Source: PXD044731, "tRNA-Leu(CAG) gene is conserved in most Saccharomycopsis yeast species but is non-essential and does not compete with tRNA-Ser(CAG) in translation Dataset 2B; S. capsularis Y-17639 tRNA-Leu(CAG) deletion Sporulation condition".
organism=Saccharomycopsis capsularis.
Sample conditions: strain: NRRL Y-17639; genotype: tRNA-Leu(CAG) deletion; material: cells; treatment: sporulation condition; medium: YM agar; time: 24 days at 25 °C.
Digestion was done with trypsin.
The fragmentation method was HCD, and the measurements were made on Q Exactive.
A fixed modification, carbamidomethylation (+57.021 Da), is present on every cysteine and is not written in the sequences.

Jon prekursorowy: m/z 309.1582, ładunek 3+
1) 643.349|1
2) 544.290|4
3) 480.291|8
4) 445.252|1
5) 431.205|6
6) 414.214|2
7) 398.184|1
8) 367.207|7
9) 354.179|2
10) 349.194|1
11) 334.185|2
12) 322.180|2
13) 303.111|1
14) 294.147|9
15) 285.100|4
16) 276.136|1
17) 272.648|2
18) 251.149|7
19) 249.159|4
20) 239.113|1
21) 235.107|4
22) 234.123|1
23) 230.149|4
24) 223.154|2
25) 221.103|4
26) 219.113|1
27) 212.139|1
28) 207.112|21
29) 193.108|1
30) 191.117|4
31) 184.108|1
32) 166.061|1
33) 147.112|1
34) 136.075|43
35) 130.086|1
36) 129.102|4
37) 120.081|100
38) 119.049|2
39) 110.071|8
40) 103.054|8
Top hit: FAYLHM(+15.99)K
Match probability: 99%
Mods: oxidation on M6
Precursor error: +0.0 ppm
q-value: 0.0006
Measured neutral mass: 924.453 Da
Stretches of unproven order: F1-A2
Peak labels: Imm-H at 110.071 | Imm-F at 120.081 | y1-H2O at 129.102 | y1-NH3 at 130.086 | Imm-Y at 136.075 | y1 at 147.112 | a2 at 191.117 | internal-AY-CO at 207.112 | b2 at 219.113 | internal-LH-CO at 223.154 | y2-CH4SO at 230.149 | internal-AY at 235.107 | internal-LH at 251.149 | y4++ at 272.648 | y2-H2O at 276.136 | internal-HM(+15.99) at 285.100 | y2 at 294.147 | y5-CH4SO++ at 322.180 | y5++ at 354.179 | y3-CH4SO at 367.207 | internal-LHM(+15.99) at 398.184 | internal-YLH at 414.214 | y3 at 431.205 | y4-CH4SO at 480.291 | y4 at 544.290 | y5-CH4SO at 643.349